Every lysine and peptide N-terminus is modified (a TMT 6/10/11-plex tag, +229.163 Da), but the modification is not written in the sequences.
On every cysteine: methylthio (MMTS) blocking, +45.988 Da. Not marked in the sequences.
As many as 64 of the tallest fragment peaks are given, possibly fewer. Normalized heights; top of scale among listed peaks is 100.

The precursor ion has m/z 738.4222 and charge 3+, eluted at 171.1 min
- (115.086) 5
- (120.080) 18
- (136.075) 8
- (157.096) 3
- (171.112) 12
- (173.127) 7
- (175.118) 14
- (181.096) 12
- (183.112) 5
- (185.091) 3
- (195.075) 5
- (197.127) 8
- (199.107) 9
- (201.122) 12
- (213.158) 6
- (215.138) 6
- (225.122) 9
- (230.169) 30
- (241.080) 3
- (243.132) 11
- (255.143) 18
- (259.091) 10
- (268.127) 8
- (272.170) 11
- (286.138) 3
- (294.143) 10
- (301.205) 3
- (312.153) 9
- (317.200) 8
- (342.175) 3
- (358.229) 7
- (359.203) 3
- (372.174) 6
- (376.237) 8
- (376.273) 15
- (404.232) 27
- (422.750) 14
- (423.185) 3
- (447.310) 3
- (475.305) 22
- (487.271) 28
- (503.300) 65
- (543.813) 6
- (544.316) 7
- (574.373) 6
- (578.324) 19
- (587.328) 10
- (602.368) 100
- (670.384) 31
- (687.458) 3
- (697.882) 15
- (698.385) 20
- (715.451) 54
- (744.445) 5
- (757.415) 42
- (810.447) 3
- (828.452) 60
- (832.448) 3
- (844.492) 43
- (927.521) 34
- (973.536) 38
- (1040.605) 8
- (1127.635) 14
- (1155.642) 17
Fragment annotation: 157.096 -> internal SP-CO, 171.112 -> internal VA, 173.127 -> internal LS-CO, 175.118 -> y1, 181.096 -> internal PT-H2O, 183.112 -> internal LS-H2O, 185.091 -> internal SP, 197.127 -> internal TL-H2O, 199.107 -> internal PT, 201.122 -> internal LS, 213.158 -> internal VI, 215.138 -> internal TL, 225.122 -> internal IE-H2O, 230.169 -> cleaved tag, 241.080 -> internal EE-H2O, 243.132 -> internal IE, 255.143 -> y2-NH3, 259.091 -> internal EE, 268.127 -> internal SPT-H2O, 272.170 -> y2, 286.138 -> internal SPT, 317.200 -> b1, 342.175 -> y3-NH3, 359.203 -> y3, 372.174 -> internal IEE, 376.237 -> a2, 404.232 -> b2, 475.305 -> a3, 503.300 -> b3, 574.373 -> a4, 602.368 -> b4, 670.384 -> y6, 687.458 -> a5, 715.451 -> b5, 757.415 -> y7, 810.447 -> y8-H2O, 828.452 -> y8, 844.492 -> b6, 927.521 -> y9, 973.536 -> b7, 1040.605 -> y10, 1127.635 -> y11, 1155.642 -> b9-H2O
Best candidate: SSVVIEELSLVASPTLSPR (confident, 99%)
PTMs: only the fixed ones | Formula: C95[13C]4H170N23[15N]O32 | Error: -3.2 ppm | Matched intensity: 79%

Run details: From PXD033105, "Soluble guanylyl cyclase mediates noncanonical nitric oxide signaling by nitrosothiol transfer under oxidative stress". The study covers Mus musculus and Rattus norvegicus. Digestion protease: trypsin. Recorded on Q Exactive HF.